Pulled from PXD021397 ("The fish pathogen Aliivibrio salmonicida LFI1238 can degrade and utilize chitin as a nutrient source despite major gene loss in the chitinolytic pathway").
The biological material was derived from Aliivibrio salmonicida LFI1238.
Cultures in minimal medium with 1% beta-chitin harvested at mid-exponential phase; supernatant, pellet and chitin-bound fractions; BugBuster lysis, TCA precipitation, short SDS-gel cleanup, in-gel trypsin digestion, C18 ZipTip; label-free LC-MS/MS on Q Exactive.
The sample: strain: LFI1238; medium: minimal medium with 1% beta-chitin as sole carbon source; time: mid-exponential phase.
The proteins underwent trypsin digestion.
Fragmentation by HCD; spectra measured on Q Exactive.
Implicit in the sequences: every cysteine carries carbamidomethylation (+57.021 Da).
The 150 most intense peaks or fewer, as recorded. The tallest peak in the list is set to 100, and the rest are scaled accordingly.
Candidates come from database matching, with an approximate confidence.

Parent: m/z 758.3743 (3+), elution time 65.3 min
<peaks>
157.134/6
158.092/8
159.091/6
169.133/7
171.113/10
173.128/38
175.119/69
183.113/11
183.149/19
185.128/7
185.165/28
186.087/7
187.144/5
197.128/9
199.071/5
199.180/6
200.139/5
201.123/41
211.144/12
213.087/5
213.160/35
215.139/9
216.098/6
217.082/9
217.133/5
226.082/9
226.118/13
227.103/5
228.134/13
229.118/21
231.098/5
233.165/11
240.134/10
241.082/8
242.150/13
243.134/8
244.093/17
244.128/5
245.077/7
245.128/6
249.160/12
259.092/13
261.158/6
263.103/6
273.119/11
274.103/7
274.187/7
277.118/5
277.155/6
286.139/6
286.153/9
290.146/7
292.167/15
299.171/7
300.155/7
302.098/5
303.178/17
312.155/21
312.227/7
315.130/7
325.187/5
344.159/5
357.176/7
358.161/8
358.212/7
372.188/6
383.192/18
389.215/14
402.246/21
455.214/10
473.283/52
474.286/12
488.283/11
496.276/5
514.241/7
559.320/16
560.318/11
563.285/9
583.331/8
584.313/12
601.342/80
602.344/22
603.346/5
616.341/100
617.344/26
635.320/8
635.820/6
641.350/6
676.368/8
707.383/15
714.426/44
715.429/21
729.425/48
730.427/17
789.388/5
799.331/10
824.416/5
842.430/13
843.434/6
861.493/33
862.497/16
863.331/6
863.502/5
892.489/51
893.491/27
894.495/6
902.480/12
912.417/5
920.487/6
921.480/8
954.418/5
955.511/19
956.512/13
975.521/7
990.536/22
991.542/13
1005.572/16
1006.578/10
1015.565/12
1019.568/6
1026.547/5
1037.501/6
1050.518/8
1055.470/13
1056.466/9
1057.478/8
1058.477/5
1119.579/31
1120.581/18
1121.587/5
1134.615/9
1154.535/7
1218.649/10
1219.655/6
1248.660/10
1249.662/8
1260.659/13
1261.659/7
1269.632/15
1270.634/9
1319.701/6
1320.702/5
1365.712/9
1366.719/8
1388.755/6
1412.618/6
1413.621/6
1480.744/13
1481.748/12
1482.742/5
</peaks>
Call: VTGN(deam)EYKDFVEEFIQAVQR
Est. probability: 0.70
Alternative assignments: none
Precursor neutral mass: 2272.101 Da
Ion assignments: y1-NH3 (158.092); a2 (173.128); y1 (175.119); b2-H2O (183.113); b2 (201.123); b3-H2O (240.134); internal TGN(deam) (274.103); y2-NH3 (286.153); internal QAV (299.171); internal GN(deam)E (302.098); y2 (303.178); internal VEE (358.161); y3 (402.246); y4 (473.283); y4 isotope (474.286); y5-NH3 (584.313); y5 (601.342); y5 isotope (602.344); y5 2nd isotope (603.346); y6 (714.426); y6 isotope (715.429); y7 (861.493); y7 isotope (862.497); y7 2nd isotope (863.502); y8 (990.536); y8 isotope (991.542); b9 (1055.470); b9 isotope (1056.466); b9 2nd isotope (1057.478); b9 3rd isotope (1058.477); y9 (1119.579); y9 isotope (1120.581); y9 2nd isotope (1121.587); b10 (1154.535); y10 (1218.649); y10 isotope (1219.655); y11 (1365.712); y11 isotope (1366.719); b12 (1412.618); b12 isotope (1413.621); y12 (1480.744); y12 isotope (1481.748); y12 2nd isotope (1482.742)